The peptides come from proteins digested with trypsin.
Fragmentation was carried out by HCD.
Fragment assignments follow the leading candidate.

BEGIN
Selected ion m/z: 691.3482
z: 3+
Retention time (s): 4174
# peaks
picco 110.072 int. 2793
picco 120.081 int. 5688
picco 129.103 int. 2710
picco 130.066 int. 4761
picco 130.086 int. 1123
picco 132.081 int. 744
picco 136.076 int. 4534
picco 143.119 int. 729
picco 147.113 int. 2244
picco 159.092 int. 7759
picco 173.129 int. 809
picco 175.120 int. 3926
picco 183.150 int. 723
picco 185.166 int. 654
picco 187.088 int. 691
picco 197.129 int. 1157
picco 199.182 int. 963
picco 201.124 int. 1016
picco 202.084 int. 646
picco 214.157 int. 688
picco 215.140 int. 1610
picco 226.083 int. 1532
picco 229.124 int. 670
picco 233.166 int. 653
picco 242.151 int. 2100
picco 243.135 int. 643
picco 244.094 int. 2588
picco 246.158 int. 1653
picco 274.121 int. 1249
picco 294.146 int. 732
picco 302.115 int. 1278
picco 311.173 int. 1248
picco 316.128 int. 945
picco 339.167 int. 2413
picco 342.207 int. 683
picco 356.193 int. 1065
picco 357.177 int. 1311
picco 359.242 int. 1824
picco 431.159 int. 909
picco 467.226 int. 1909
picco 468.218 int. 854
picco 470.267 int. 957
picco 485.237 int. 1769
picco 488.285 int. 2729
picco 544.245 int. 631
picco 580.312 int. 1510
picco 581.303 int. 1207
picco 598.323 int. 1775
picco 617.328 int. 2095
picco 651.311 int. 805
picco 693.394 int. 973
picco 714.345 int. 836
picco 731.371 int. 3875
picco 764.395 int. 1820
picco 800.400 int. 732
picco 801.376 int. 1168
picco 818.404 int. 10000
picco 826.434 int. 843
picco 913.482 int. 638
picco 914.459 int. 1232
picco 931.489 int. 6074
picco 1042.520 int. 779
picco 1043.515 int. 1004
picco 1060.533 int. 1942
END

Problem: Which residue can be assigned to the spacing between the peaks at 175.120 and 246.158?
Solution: Spacing 71.038 -> alanine (A), residue mass 71.037.

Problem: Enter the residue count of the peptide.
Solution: A total of 17 residues.

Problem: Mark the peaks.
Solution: 175.120 is y1, 246.158 is y2, 359.242 is y3, 488.285 is y4, 617.328 is y5, 731.371 is y6, 818.404 is y7, 931.489 is y8, 1060.533 is y9, 244.094 is b2, 357.177 is b3, 485.237 is b4, 598.323 is b5, 826.434 is b7, 714.345 is y6-NH3, 800.400 is y7-H2O, 801.376 is y7-NH3, 913.482 is y8-H2O, 914.459 is y8-NH3, 1042.520 is y9-H2O, 1043.515 is y9-NH3, 226.083 is b2-H2O, 339.167 is b3-H2O, 467.226 is b4-H2O, 580.312 is b5-H2O, 693.394 is b6-H2O, 173.129 is int LS-CO, 201.124 is int LS, 202.084 is int SN, 214.157 is int LQ-CO, 215.140 is int EL-CO, 242.151 is int LQ, 243.135 is int EL, 274.121 is int DW-CO, 302.115 is int DW, 316.128 is int WE, 356.193 is int NLQ, 431.159 is int DWE, 544.245 is int LDWE, 159.092 is Imm-W

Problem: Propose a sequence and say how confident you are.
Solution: ENLQILDWELSNEEIAR
Confidence: 0.99